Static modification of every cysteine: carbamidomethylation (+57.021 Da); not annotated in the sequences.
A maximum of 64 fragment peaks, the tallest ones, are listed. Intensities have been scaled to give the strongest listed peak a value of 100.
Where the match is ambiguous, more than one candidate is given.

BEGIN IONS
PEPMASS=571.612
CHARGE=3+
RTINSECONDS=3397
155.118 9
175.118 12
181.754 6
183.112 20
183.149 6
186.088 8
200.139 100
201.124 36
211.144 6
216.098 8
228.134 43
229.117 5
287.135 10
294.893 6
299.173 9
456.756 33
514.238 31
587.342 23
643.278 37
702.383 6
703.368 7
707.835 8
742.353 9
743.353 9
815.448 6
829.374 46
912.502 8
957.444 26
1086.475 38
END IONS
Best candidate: NLANTLEQSVESHDR
Estimated probability: 99%
Elemental formula: C69H113N23O28
Matched intensity: 76%
Cleavages seen: 9 of 14
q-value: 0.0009
Order not fixed by the main ion series: N1-L2, N4-L6, S12-D14
Fragment annotation: 200.139 (a2); 829.374 (y7); 228.134 (b2); 1086.475 (y9); 643.278 (y5); 201.124 (int. VE-CO); 514.238 (y4); 957.444 (y8); 175.118 (y1); 287.135 (int. ANT); 743.353 (y13++); 742.353 (y6); 299.173 (b3); 707.835 (y12++); 216.098 (int. NT); 186.088 (int. AN); 229.117 (int. VE)

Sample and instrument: Conditions of this sample: organism: Medusavirus; material: purified virus particles; extract: whole virion proteins, tryptic digest; genome: AP018495. enzyme=trypsin. MS instrument: Q Exactive Plus.